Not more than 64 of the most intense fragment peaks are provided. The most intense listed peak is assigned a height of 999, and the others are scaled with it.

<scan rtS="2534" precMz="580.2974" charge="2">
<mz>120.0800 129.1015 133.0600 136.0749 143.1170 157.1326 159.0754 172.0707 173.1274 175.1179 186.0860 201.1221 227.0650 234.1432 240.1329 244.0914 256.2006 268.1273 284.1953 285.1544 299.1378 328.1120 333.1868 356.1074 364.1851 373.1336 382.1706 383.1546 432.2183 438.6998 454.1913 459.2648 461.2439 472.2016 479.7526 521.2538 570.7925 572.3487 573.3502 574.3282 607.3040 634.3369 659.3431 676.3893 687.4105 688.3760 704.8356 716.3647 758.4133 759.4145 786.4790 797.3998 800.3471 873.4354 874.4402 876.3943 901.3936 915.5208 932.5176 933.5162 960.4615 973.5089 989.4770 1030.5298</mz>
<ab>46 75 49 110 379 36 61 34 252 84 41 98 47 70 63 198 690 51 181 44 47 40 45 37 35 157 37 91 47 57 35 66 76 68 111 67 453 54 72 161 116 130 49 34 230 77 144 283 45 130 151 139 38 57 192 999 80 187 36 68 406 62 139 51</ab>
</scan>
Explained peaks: 175.1179 -> y1 +R | 432.2183 -> y4 +AAD | 659.3431 -> y7 +GGI | 716.3647 -> y8 +G | 876.3943 -> y9 +C[Carbamidomethyl] | 438.6998 -> y9(2+) | 989.4770 -> y10 +L | 284.1953 -> b2 +[Carbamidomethyl]-LL | 143.1170 -> a1 | 256.2006 -> a2 | 172.0707 -> int. GGG | 285.1544 -> int. GGGI
Peptide matches:
- [Carbamidomethyl]-LLC[Carbamidomethyl]GGGIAADR | 80%
Measured neutral mass: 1158.580 Da

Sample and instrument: The sample was sourced from Homo sapiens. Digestion of the proteins employed trypsin. Instrument: Orbitrap Fusion Lumos; fragmentation: HCD.